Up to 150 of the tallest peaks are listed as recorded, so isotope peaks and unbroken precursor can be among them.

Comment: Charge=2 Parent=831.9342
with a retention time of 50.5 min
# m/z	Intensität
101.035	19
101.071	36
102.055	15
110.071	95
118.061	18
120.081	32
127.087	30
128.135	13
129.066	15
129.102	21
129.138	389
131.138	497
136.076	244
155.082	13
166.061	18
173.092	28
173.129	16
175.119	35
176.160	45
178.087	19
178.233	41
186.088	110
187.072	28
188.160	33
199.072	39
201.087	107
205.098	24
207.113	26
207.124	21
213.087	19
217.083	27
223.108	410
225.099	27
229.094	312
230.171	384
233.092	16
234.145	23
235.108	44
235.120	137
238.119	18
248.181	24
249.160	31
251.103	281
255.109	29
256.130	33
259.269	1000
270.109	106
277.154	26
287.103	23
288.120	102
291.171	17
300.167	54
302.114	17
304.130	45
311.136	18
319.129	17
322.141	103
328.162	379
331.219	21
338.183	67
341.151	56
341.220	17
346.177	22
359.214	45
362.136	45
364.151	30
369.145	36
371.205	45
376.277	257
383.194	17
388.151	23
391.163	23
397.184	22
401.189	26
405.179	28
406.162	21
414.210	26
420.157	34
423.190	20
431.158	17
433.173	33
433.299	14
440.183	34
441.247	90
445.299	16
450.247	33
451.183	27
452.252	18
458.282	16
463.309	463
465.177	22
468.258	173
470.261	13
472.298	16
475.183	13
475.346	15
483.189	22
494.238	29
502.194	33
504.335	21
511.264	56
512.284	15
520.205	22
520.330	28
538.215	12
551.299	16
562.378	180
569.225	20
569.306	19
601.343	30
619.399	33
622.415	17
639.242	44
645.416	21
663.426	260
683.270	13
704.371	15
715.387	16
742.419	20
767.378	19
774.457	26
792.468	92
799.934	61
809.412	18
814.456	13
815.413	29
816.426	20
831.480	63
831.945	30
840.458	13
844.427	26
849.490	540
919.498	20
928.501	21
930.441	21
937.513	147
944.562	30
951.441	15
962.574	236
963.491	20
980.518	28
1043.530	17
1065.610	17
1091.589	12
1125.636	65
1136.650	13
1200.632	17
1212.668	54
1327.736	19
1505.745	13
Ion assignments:
m/z 849.490: y6
m/z 131.138: reporter ion
m/z 463.309: y2
m/z 223.108: a2
m/z 129.138: reporter ion
m/z 230.171: whole tag
m/z 251.103: b2
m/z 663.426: y4
m/z 376.277: y1
m/z 136.076: imm Y
m/z 962.574: y7
m/z 562.378: y3
m/z 270.109: internal AES-18
m/z 322.141: b3
m/z 288.120: internal AES
m/z 792.468: y5
m/z 1125.636: y8
m/z 1212.668: y9
m/z 304.130: b3-18
m/z 433.173: b4-18
m/z 944.562: y7-18
m/z 364.151: internal YAE
m/z 451.183: b4
m/z 774.457: y5-18
m/z 520.205: b5-18
m/z 645.416: y4-18
m/z 423.190: a4
m/z 233.092: b2-18
m/z 445.299: y2-18
m/z 102.055: imm E
m/z 128.135: reporter ion
m/z 683.270: b6-18
m/z 538.215: b5
Suggested sequence: SYAESYLGETVSK[TMT6plex], very likely, 90%
Mods: a TMT 6/10/11-plex tag on K13
Calculated mass: 1661.8351 Da
Precursor error: +11.3 ppm
Share of listed intensity explained: 49%
Bonds covered: 11 of 12

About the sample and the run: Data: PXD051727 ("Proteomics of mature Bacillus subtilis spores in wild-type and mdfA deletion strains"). Material from Bacillus subtilis PY79 was analysed. Peptides were generated by digestion with trypsin. Measured on Orbitrap Fusion.